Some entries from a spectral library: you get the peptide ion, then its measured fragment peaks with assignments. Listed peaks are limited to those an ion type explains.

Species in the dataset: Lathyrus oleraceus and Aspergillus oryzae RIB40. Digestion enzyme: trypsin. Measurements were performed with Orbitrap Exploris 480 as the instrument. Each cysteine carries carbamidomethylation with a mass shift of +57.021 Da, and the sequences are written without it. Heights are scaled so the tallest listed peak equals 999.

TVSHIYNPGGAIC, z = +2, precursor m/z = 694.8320
136.075 : 226 <Imm-Y>
179.049 : 999 <y1>
242.152 : 284 <int GAI>
292.133 : 400 <y2>
425.217 : 339 <b4>
538.305 : 321 <b5>
701.348 : 390 <b6>
815.390 : 495 <b7>
1097.544 : 538 <b11>
How sure: very strong, 99%